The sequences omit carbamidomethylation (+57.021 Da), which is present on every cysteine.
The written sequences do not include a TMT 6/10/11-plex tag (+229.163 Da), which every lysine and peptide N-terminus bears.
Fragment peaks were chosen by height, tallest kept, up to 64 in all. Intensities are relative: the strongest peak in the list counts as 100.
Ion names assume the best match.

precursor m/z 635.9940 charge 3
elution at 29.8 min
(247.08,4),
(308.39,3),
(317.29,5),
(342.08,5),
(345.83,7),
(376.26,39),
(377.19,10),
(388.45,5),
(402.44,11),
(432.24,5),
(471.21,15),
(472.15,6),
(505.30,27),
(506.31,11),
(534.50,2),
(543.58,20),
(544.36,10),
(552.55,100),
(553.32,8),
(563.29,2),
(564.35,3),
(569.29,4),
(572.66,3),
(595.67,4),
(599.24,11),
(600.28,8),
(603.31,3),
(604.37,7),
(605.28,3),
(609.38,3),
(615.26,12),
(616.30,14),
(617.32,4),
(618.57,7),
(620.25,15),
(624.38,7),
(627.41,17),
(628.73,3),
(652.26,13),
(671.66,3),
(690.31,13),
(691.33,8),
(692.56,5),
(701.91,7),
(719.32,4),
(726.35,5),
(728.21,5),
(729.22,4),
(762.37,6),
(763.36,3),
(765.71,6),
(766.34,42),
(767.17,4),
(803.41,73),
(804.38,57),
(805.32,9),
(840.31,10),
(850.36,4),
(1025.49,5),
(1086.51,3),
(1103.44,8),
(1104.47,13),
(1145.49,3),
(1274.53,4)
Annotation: 376.26: y1; 377.19: y1 isotope; 402.44: b6^2+; 505.30: y2; 506.31: y2 isotope; 552.55: y7^2+; 615.26: b4-H2O or y3-H2O; 616.30: b4-NH3 or y3-NH3; 690.31: b5; 762.37: y4; 763.36: y4 isotope; 766.34: b12^2+; 803.41: b6 or y12^2+; 1086.51: y7-NH3; 1103.44: y7
Top candidate: AM(ox)GQGLPDEEQEK (prob. 98%)
Chemical formula: C74[13C]8H134N18[15N]2O29S
Monoisotopic mass: 1904.9555 Da
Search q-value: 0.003
Protein match: Ribosomal biogenesis protein LAS1L (LAS1L, Q9Y4W2)

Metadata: The sample is from Homo sapiens. Sample details: run type: fraction series; strain: Jurkat; material: cells; health: T-cell acute lymphoblastic leukemia cell line; time: 4 hours; tmt channels: vehicle (DMSO) x3, ALV1 1 µM, ALV2 1 µM; fraction: 6. Proteolytic enzyme: trypsin. Which instrument and fragmentation? Orbitrap Fusion Lumos and CID. Fragments were measured at unit resolution, so match them within 0.5 m/z.